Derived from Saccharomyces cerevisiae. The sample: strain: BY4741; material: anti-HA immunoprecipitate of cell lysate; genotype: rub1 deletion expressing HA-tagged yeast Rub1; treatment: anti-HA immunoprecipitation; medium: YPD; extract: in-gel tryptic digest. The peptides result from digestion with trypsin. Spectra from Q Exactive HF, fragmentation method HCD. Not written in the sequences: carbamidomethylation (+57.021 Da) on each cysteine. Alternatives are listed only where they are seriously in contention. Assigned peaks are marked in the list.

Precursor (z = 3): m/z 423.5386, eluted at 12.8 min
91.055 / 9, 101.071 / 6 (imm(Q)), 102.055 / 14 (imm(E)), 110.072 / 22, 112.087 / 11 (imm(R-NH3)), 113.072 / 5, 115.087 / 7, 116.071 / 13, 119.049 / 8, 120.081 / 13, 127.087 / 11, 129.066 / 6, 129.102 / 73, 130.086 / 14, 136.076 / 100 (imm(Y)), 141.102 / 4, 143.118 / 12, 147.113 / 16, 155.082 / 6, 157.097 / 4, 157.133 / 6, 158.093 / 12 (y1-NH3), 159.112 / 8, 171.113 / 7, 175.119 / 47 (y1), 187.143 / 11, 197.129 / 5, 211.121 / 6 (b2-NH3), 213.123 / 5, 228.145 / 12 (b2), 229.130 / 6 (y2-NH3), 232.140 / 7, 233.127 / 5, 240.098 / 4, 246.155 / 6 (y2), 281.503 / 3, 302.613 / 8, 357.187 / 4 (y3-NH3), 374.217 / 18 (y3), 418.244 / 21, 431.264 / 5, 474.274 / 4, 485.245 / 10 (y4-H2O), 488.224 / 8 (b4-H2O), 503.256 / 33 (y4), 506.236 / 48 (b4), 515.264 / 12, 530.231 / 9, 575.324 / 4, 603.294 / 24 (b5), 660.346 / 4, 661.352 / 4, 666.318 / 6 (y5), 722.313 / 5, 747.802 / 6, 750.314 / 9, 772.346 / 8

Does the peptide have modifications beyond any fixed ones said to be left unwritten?
None.

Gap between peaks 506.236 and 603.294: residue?
Observed difference: 97.058. Matching residue: proline (P). Residue mass: 97.053.

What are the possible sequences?
ARYDPYEQAR
ID confidence: 99%

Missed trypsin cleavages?
1, located after R2.

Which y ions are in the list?
y1, y2, y3, y4 and y5.

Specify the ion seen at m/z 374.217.
Assignment for m/z 374.217: y3, i.e. the last 3 residues (QAR), charge 1+.